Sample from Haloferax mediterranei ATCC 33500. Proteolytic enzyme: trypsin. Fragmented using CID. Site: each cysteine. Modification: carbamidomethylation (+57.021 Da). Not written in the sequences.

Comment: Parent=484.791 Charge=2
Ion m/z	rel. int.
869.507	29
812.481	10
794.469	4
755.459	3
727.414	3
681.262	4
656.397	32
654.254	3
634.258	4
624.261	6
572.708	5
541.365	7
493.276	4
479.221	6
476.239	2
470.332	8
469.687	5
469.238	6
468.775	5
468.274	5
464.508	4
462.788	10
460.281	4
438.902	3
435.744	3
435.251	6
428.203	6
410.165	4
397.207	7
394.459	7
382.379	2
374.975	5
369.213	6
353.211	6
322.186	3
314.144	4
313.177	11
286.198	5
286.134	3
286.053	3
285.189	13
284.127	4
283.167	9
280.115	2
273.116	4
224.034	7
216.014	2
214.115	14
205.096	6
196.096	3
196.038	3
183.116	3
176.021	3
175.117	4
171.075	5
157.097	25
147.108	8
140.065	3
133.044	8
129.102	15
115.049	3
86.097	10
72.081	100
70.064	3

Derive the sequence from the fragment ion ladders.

The precursor, m/z 484.791 with charge state 2+, has neutral mass 967.567 Da.

For the y series, read from the C-terminus and start from water plus a proton (19.018):
y? 470.332: +451.314 = an open gap
y? 541.365: +71.033 = A
y? 656.397: +115.032 = D
y? 755.459: +99.062 = V
y? 812.481: +57.022 = G
y? 869.507: +57.026 = G
Step from the final y ion to the whole peptide (MH+): 99.07 = V

With a proton (1.007) as the starting point, the b ladder from the N-terminus reads:
b? 157.097: +156.090 = possibly R, or G + V
b? 214.115: +57.018 = G
b? 428.203: +214.088 = possibly D + V

Together the steps give VGGVDA[gap 451.314], with each open stretch written as its mass.

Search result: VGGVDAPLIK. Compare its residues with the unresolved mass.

The gap of 451.314 is PLIK, calculated 451.316.
Its calculated mass is 967.570 Da, and the precursor gives 967.567.

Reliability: confident, 99%
Assignments: imm(P) (70.064), imm(V) (72.081), imm(L/I) (86.097), internal GG (115.049), a2 (129.102), b2 (157.097), b3 (214.115), internal DAPL (397.207), b5 (428.203), y9^2 (435.251), y4 (470.332), y5 (541.365), y6 (656.397), y7 (755.459), y8-H2O (794.469), y8 (812.481), y9 (869.507)